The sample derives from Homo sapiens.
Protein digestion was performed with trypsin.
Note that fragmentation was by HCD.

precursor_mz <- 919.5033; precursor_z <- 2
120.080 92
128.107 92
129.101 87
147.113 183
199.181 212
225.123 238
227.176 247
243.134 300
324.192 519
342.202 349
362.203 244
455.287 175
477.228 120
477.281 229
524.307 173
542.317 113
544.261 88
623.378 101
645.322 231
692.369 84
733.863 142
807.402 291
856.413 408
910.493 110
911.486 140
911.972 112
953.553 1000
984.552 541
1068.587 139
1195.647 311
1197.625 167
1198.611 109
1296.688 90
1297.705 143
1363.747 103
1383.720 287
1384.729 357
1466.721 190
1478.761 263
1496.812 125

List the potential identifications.
1) [+42.0106]-LSVISVEDPPQRTAGVK, probability 0.99

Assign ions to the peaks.
128.107: a1; 129.101: y1-18; 147.113: y1; 225.123: b2-18; 243.134: b2; 324.192: b3-18; 342.202: b3; 455.287: b4; 477.281: y9^2+; 524.307: b5-18; 542.317: b5; 623.378: b6-18; 692.369: y13^2+; 910.493: precursor-18^2+; 953.553: y9; 1068.587: y10; 1197.625: y11; 1296.688: y12; 1383.720: y13; 1384.729: y13 isotope; 1496.812: y14

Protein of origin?
Electron transfer flavoprotein subunit beta (ETFB, P38117), residues 222 to 238.

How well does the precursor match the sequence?
Computed m/z 919.5045, giving -1.3 ppm error.

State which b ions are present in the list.
b2, b3, b4 and b5.

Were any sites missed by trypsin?
n = 1; after R12.